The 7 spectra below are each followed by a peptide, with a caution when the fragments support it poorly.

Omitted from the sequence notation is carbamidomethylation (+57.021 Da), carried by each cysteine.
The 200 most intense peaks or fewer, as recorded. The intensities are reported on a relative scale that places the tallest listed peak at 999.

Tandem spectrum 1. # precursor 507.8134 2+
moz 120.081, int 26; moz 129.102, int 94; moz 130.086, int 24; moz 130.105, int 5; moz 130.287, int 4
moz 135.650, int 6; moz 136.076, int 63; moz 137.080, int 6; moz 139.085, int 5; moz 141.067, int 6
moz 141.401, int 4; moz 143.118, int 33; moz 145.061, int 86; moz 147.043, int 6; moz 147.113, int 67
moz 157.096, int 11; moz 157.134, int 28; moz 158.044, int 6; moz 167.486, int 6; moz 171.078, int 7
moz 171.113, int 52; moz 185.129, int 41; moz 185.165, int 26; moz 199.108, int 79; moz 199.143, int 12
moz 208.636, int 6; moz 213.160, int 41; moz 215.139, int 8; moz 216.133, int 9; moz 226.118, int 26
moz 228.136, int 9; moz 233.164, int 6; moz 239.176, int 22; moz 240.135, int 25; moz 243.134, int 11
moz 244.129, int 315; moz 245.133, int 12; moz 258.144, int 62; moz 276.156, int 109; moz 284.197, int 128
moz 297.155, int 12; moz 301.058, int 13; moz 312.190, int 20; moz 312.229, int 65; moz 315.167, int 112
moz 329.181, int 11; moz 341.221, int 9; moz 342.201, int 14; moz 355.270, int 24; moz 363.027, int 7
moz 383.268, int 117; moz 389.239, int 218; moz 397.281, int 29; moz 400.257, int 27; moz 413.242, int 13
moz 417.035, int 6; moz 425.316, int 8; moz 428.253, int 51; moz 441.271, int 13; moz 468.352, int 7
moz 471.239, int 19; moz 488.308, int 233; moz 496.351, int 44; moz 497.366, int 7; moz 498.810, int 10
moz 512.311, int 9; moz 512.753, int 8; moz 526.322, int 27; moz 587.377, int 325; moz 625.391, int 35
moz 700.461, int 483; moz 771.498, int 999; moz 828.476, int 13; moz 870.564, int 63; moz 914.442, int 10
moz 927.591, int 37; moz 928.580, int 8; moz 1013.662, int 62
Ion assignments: 147.113 [y1 +K], 276.156 [y2 +E], 389.239 [y3 +L], 488.308 [y4 +V], 587.377 [y5 +V], 700.461 [y6 +L], 771.498 [y7 +A], 870.564 [y8 +V], 927.591 [y9 +G], 145.061 [b2 +SG], 244.129 [b3 +V], 315.167 [b4 +A], 428.253 [b5 +L], 129.102 [y1-18], 130.086 [y1-17], 258.144 [y2-18], 226.118 [b3-18], 297.155 [b4-18], 216.133 [a3], 400.257 [a5], 498.810 [p-18(2+)], 143.118 [internal VA-28], 157.096 [internal GV], 157.134 [internal AL-28], 171.113 [internal VA], 185.129 [internal AL], 185.165 [internal LV-28], 199.143 [internal VV], 213.160 [internal LV], 215.139 [internal LE-28], 228.136 [internal GVA], 243.134 [internal LE], 284.197 [internal VAL], 312.229 [internal LVV], 341.221 [internal GVAL], 342.201 [internal VLE], 383.268 [internal VALV], 425.316 [internal LVVL], 441.271 [internal VVLE], 130.105 [y1-18 M+1], 245.133 [b3 M+1]
Likeliest peptide: SGVALVVLEK
P(correct): 99%
Could also be: none in contention

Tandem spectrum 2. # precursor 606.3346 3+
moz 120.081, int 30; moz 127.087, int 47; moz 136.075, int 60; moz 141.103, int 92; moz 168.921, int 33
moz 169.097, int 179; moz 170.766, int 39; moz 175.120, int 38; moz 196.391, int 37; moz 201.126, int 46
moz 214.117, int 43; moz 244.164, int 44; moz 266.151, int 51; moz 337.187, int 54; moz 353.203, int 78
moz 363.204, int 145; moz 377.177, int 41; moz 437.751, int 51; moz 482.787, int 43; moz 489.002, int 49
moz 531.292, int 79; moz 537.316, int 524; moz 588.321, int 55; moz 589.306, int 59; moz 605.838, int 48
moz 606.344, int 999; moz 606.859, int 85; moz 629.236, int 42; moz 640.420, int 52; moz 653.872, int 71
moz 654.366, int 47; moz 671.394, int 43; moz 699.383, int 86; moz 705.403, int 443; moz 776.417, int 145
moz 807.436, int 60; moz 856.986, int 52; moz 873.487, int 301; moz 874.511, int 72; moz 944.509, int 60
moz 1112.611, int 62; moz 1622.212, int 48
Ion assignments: 175.120 [y1 +R], 537.316 [y5], 705.403 [y7 +PA], 353.203 [y7(2+)], 873.487 [y9 +PA], 1112.611 [y12 +APA], 653.872 [y14(2+) +PP], 776.417 [b8], 944.509 [b10 +PA], 141.103 [internal AP-28], 169.097 [internal AP], 266.151 [internal APP], 337.187 [internal PAPA], 363.204 [internal APPP], 531.292 [internal PPPAPA]
Likeliest peptide: VWGAPPPAPAPAPAPAPPR
P(correct): 90%
Could also be: none in contention

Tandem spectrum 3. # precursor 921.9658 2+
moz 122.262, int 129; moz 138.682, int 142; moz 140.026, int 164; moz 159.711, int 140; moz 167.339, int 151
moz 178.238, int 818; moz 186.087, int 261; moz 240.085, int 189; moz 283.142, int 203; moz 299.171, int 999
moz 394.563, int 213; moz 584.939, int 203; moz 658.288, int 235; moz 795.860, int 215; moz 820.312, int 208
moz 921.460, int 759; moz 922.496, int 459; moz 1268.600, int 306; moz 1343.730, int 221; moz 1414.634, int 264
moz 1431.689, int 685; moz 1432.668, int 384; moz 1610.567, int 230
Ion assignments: 1268.600 [y12], 1431.689 [y13 +Y], 186.087 [b2 +NA], 299.171 [b3 +L], 1414.634 [y13-17]
Likeliest peptide: NALIYNTDTATGLFNSK
P(correct): 90%
Could also be: none in contention

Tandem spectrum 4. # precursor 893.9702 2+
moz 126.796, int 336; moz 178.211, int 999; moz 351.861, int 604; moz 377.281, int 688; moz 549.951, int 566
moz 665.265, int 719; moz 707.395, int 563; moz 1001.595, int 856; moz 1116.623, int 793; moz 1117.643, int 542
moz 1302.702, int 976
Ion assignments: 1001.595 [y9], 1116.623 [y10 +D], 1302.702 [y11 +W]
Likeliest peptide: ELNQWDSLLELGLTR
P(correct): 60%
Could also be: anything else (40%)

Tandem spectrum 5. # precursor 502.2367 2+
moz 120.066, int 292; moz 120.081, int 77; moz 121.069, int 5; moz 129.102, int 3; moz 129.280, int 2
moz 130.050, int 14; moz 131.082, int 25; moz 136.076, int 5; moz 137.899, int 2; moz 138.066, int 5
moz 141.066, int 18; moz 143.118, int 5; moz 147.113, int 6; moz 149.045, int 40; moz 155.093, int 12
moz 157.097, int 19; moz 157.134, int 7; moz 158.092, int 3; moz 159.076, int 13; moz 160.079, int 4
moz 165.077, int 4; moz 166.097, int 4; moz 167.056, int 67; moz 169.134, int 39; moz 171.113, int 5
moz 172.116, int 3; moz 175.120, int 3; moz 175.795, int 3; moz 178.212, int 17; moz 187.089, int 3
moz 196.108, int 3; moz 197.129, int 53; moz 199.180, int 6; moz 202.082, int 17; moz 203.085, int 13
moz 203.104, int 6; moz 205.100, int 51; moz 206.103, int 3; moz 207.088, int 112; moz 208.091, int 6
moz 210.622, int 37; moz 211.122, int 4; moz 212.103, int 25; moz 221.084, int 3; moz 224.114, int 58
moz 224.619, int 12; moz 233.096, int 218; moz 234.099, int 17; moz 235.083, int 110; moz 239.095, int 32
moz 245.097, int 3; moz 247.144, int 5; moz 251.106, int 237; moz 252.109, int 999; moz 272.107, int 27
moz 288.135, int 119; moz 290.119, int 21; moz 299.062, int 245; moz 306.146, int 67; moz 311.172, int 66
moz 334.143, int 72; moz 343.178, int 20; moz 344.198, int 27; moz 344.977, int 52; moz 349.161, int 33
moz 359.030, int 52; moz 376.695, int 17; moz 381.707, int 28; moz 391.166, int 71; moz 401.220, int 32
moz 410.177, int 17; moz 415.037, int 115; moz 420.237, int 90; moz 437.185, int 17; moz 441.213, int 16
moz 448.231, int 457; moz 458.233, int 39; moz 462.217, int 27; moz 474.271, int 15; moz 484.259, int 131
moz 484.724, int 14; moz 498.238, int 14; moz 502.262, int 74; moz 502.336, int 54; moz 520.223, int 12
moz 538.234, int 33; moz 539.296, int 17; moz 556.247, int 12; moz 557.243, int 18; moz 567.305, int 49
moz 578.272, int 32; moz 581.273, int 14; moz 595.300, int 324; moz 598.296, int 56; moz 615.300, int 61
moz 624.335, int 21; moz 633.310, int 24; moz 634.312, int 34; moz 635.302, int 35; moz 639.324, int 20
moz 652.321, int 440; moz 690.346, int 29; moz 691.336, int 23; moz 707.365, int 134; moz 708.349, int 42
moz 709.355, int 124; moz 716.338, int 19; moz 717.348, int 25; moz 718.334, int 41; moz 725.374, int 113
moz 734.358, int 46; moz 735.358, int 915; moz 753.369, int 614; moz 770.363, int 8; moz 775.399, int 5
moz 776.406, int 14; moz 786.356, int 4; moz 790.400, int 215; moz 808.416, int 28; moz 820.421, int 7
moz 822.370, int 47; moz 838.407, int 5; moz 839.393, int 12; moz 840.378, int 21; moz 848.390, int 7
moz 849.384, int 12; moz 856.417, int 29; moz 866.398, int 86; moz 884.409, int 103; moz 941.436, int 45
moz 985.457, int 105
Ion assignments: 120.066 [y1 +T], 251.106 [y2 +M], 556.247 [y5 +FGT], 252.109 [b2 +HN], 349.161 [b3 +P], 448.231 [b4 +V], 224.619 [b4(2+)], 595.300 [b5 +F], 652.321 [b6 +G], 753.369 [b7 +T], 884.409 [b8 +M], 233.096 [y2-18], 334.143 [y3-18], 391.166 [y4-18], 538.234 [y5-18], 734.358 [y7-18], 848.390 [y8-18], 849.384 [y8-17], 235.083 [b2-17], 578.272 [b5-17], 634.312 [b6-18], 735.358 [b7-18], 224.114 [a2], 420.237 [a4], 567.305 [a5], 725.374 [a7], 856.417 [a8], 131.082 [internal GT-28], 141.066 [internal GT-18], 159.076 [internal GT], 169.134 [internal PV-28], 197.129 [internal PV], 212.103 [internal NP], 247.144 [internal VF], 272.107 [internal GTM-18], 288.135 [internal FGT-18], 290.119 [internal GTM], 306.146 [internal FGT], 311.172 [internal NPV], 344.198 [internal PVF], 401.220 [internal PVFG], 437.185 [internal FGTM], 633.310 [internal PVFGTM], 120.081 [F immonium], 121.069 [y1 M+1], 234.099 [y2-18 M+1]
Likeliest peptide: HNPVFGTMT
P(correct): 99%
Could also be: none in contention

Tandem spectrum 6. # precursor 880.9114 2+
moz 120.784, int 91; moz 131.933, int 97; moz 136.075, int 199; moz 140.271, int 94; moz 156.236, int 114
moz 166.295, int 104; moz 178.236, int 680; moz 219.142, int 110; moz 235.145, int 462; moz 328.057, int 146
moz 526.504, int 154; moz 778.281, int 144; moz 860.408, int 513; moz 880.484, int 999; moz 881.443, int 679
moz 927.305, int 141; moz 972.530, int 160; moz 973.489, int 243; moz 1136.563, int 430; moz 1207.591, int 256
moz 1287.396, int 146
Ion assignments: 860.408 [y7], 973.489 [y8 +L], 1136.563 [y9 +Y], 1207.591 [y10 +A], 235.145 [a2], 136.075 [Y immonium]
Likeliest peptide: VYSGM(+15.99)AYLNDQNIEK
P(correct): 90%
Could also be: none in contention

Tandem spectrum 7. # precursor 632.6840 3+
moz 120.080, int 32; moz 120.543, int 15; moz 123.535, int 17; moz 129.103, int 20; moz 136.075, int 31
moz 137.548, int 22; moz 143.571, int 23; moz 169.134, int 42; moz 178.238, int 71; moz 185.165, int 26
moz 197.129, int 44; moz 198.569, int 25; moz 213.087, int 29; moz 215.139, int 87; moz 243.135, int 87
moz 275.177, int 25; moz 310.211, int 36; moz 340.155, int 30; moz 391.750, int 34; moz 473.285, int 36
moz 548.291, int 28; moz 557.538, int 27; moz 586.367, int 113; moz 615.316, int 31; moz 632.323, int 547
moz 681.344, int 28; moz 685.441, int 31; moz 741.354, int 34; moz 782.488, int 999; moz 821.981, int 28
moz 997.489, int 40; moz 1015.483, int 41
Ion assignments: 473.285 [y4], 586.367 [y5 +L], 685.441 [y6 +V], 782.488 [y7 +P], 391.750 [y7(2+)], 243.135 [b2 +EL], 1015.483 [b9], 997.489 [b9-18], 215.139 [a2], 169.134 [internal VP-28], 197.129 [internal VP], 310.211 [internal PVL]
Likeliest peptide: ELMTVQQNAVPVLLQGR
P(correct): 90%
Could also be: none in contention

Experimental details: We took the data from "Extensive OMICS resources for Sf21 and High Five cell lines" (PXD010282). The study's record names Spodoptera frugiperda and Trichoplusia ni. Protein cleavage by trypsin. Fragments with a clear isotope pattern were recalculated as singly charged ions.